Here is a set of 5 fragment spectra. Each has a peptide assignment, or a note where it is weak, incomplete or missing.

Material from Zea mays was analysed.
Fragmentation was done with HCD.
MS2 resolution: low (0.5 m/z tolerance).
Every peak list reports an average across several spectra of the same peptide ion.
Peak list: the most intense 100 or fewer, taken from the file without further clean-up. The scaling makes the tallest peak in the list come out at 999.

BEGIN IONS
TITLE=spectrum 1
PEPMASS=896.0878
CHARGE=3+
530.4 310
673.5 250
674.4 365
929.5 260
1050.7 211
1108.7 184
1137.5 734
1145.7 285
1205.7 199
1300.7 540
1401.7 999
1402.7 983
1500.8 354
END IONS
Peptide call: LILLC[Carbamidomethyl]GDLC[Carbamidomethyl]QVTYDSFNSDTHSK (confidence 0.60); else none of these (confidence 0.40)
Assigned peaks: y12 (1401.7), y12 isotope (1402.7), y10 (1137.5), y11 (1300.7), y6 (674.4), y13 (1500.8), y17+++ (673.5), b18++ (1050.7)

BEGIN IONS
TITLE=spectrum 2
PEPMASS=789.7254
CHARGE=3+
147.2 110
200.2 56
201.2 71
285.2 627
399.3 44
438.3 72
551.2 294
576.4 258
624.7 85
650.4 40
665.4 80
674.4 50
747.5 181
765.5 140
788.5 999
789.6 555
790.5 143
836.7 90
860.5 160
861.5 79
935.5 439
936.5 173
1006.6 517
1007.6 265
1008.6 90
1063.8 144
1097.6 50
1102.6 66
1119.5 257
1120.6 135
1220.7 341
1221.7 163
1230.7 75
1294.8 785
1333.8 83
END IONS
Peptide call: LQELPDSHNITIAFPDDGAWK (confidence 0.90)
Assigned peaks: y9 (1006.6), y8 (935.5), y11 (1220.7), y9 isotope (1007.6), y5 (576.4), y10 (1119.5), y8 isotope (936.5), y11 isotope (1221.7), y19++ (1063.8), b7-H2O (765.5), y10 isotope (1120.6), y1 (147.2), y15++ (836.7), b11++ (624.7), y12 (1333.8), b11-H2O (1230.7), y6-NH3 (674.4)

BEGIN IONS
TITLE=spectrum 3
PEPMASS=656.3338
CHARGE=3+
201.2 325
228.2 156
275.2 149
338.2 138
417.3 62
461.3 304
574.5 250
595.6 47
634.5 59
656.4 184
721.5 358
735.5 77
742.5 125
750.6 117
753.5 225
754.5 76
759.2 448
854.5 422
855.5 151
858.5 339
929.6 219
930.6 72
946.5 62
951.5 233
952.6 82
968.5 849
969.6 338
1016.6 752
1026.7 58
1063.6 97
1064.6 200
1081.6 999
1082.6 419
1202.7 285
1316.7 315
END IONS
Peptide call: LSSYSLNSVSAHFLGEQK (confidence 0.99)
Assigned peaks: y9 (1016.6), y14++ (759.2), y6 (721.5), y7 (858.5), b2 (201.2), y12 (1316.7), y4 (461.3), y11 (1202.7), y5 (574.5), b9 (951.5), y8 (929.6), y2 (275.2), b9 isotope (952.6), y8 isotope (930.6), b6-NH3 (634.5)

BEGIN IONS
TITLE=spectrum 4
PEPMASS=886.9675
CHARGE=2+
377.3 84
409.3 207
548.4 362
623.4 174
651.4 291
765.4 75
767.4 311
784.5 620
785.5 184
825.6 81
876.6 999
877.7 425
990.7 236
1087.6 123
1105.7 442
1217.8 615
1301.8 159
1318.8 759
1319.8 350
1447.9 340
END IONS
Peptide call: PDIETLDILNTTATQK (confidence 0.90)
Assigned peaks: y8 (876.6), y12 (1318.8), b7 (784.5), y11 (1217.8), y8 isotope (877.7), y5 (548.4), y12 isotope (1319.8), y13 (1447.9), b6-H2O (651.4), b7 isotope (785.5), y12-NH3 (1301.8), y10-NH3 (1087.6)

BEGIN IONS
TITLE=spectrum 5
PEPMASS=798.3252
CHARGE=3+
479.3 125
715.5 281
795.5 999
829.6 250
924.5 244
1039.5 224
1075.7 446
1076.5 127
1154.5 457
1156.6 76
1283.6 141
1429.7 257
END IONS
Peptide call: NEETM[Oxidation]DDIFKDDEPDSYADK (confidence 0.90)
Assigned peaks: y7 (795.5), y10 (1154.5), y18++ (1075.7), y12++ (715.5), y12 (1429.7), y14++ (829.6), y8 (924.5), y9 (1039.5), y4-NH3 (479.3)